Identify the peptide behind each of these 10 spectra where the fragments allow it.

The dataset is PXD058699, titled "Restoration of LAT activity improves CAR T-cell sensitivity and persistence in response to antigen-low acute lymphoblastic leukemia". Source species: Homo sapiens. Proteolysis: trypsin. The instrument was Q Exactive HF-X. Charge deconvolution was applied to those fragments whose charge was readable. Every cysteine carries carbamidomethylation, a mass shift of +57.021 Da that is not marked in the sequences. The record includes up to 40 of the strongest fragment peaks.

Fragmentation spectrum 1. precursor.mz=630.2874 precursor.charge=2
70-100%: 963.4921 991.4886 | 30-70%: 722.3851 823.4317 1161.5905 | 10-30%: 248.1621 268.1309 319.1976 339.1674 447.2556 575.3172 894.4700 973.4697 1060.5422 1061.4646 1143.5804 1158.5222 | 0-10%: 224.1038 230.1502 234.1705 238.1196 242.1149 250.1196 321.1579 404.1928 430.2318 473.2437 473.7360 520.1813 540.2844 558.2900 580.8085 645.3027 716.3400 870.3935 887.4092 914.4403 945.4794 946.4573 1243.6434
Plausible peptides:
1) TPS(+79.97)ATFQQATK 98%
Fragment assignments: 230.1502 = y2-H2O; 248.1621 = y2; 268.1309 = b3-H3PO4; 319.1976 = y3; 339.1674 = b4-H3PO4; 404.1928 = int(FQQ); 430.2318 = y4-NH3; 447.2556 = y4; 520.1813 = b5-H2O; 558.2900 = y5-NH3; 575.3172 = y5; 722.3851 = y6; 823.4317 = y7; 894.4700 = y8; 914.4403 = b9-H3PO4; 963.4921 = y9-H3PO4; 1060.5422 = y10-H3PO4; 1061.4646 = y9; 1158.5222 = y10

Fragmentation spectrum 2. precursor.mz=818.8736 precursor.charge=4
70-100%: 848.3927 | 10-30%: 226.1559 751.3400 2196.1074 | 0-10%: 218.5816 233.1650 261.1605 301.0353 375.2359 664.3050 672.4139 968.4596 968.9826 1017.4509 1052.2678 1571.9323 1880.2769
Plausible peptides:
1) IFPKPNLDITEEIKEDS(+79.97)DEMPSECISR 35%
2) IFPKPNLDIT(+79.97)EEIKEDSDEMPSECISR 25%
Same sequence; the site is what is uncertain.
Fragment assignments for the leading candidate: 226.1559 = int(PK); 233.1650 = a2; 261.1605 = b2; 375.2359 = y3; 664.3050 = y5; 751.3400 = y6; 848.3927 = y7; 2196.1074 = b19-H3PO4

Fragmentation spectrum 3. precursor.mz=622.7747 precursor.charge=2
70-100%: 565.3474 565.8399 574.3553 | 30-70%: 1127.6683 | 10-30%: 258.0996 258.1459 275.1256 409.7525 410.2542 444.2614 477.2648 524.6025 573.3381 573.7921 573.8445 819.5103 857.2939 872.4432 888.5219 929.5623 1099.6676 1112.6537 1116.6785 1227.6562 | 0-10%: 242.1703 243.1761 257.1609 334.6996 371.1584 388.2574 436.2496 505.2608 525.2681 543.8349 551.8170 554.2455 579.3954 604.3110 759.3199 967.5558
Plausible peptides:
1) HHNS(+79.97)TAELQK 60%
2) HHNST(+79.97)AELQK 25%
Same sequence; the site is what is uncertain.
Fragment assignments for the leading candidate: 257.1609 = y2-H2O; 258.1459 = y2-NH3; 275.1256 = b2; 371.1584 = b3-H2O; 388.2574 = y3; 505.2608 = y9-H3PO4^2; 554.2455 = y9^2; 573.7921 = precursor-H3PO4^2; 759.3199 = b7-H3PO4; 857.2939 = b7; 872.4432 = y8-H3PO4

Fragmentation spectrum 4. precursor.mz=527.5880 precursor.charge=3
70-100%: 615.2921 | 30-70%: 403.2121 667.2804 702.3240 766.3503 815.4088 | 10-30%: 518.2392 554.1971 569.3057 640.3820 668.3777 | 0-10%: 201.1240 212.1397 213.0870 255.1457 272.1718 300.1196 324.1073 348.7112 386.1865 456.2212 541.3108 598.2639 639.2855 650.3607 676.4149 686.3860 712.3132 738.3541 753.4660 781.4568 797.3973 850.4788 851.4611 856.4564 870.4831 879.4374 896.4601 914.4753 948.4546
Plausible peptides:
1) RS(+79.97)TELVLSPDMPR 85%
2) RST(+79.97)ELVLSPDMPR 10%
Same sequence; the site is what is uncertain.
Fragment assignments for the leading candidate: 201.1240 = int(LS); 213.0870 = int(PD); 255.1457 = y2-NH3; 272.1718 = y2; 300.1196 = int(SPD); 324.1073 = b2; 386.1865 = y3-NH3; 403.2121 = y3; 456.2212 = b4-H3PO4; 518.2392 = y4; 554.1971 = b4; 569.3057 = b5-H3PO4; 598.2639 = y5-NH3; 615.2921 = y5; 639.2855 = a5; 667.2804 = b5; 668.3777 = b6-H3PO4; 702.3240 = y6; 738.3541 = a6; 766.3503 = b6; 781.4568 = b7-H3PO4; 797.3973 = y7-H2O; 815.4088 = y7; 879.4374 = b7; 896.4601 = y8-H2O; 914.4753 = y8; 948.4546 = b8-H2O

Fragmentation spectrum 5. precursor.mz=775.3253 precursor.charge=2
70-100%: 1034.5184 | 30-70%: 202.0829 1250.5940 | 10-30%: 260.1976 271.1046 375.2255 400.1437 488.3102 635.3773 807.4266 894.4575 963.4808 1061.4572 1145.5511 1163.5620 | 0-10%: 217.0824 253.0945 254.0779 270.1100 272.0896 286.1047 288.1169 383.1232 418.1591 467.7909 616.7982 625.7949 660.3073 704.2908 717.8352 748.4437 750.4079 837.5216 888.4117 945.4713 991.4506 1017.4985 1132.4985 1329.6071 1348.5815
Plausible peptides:
1) NSSEAS(+79.97)SGDFLDLK 95%
Fragment assignments: 202.0829 = b2; 217.0824 = int(SE); 260.1976 = y2; 271.1046 = b3-H2O; 272.0896 = b3-NH3; 375.2255 = y3; 400.1437 = b4-H2O; 418.1591 = b4; 488.3102 = y4; 625.7949 = y12-H3PO4^2; 635.3773 = y5; 750.4079 = y6; 807.4266 = y7; 894.4575 = y8; 963.4808 = y9-H3PO4; 1034.5184 = y10-H3PO4; 1061.4572 = y9; 1132.4985 = y10; 1163.5620 = y11-H3PO4; 1250.5940 = y12-H3PO4; 1348.5815 = y12

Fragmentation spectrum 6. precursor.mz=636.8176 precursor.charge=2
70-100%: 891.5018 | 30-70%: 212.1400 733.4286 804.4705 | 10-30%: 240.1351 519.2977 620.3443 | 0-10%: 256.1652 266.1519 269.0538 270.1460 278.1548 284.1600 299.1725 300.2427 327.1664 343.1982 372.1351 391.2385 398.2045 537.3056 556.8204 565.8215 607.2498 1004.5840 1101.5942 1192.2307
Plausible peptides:
1) TS(+79.97)LSALTQLMK 85%
2) T(+79.97)SLSALTQLMK 10%
Same sequence; the site is what is uncertain.
Fragment assignments for the leading candidate: 269.0538 = b2; 278.1548 = y2; 284.1600 = b3-H3PO4; 343.1982 = int(LTQ); 391.2385 = y3; 519.2977 = y4; 537.3056 = y10-H3PO4^2; 620.3443 = y5; 733.4286 = y6; 804.4705 = y7; 891.5018 = y8; 1004.5840 = y9

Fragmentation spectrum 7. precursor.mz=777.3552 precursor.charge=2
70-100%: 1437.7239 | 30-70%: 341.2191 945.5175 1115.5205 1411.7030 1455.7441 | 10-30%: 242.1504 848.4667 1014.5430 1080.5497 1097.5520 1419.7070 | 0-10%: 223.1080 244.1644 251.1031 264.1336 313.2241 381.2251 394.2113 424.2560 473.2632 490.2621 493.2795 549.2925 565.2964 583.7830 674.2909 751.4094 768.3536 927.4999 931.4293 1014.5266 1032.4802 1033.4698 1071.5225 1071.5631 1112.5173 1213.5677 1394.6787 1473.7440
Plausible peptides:
1) RQEMESGITT(+79.97)PPK 90%
Fragment assignments: 244.1644 = y2; 341.2191 = y3; 424.2560 = y4-H3PO4; 674.2909 = b5; 768.3536 = precursor-H2O^2; 931.4293 = b8; 1032.4802 = b9; 1115.5205 = b10-H3PO4

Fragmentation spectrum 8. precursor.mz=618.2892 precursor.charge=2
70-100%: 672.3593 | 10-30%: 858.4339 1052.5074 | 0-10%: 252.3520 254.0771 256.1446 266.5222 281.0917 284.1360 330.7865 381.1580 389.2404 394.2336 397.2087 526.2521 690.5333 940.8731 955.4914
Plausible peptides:
1) LS(+79.97)PWPADLEK 90%
Fragment assignments: 281.0917 = b2; 389.2404 = y3; 397.2087 = int(PADL); 526.2521 = int(PADLE); 672.3593 = y6; 858.4339 = y7; 955.4914 = y8

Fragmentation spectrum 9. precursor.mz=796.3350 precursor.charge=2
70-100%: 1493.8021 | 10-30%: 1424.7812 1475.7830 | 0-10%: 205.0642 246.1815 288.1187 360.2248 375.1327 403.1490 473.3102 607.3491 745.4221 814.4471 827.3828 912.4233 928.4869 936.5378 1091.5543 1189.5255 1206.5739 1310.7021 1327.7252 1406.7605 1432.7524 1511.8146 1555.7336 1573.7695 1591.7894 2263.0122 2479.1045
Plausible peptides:
1) SAEDYNS(+79.97)SNALNVK 85%
Fragment assignments: 246.1815 = y2; 288.1187 = b3; 360.2248 = y3; 403.1490 = b4; 473.3102 = y4; 745.4221 = y7; 814.4471 = y8-H3PO4; 912.4233 = y8; 928.4869 = y9-H3PO4; 1091.5543 = y10-H3PO4; 1189.5255 = y10; 1206.5739 = y11-H3PO4

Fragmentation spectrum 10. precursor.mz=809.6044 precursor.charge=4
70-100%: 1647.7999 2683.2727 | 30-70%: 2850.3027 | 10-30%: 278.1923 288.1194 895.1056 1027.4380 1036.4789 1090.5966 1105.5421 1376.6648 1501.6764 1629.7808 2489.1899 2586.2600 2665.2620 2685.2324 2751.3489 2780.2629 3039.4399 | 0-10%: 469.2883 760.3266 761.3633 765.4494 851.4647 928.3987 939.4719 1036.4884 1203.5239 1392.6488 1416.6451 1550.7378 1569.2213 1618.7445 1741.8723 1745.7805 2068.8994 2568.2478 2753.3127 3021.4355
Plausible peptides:
1) TGEPS(+79.97)PPHDILHEPPDVVS(+79.97)DDEKDHGKK 60%
Fragment assignments: 288.1194 = b3; 469.2883 = y4; 1392.6488 = b13-H3PO4; 1550.7378 = y14-H3PO4; 1647.7999 = y15-H3PO4; 1745.7805 = y15; 2489.1899 = y22-H3PO4; 2586.2600 = y23-H3PO4; 2850.3027 = y25-H3PO4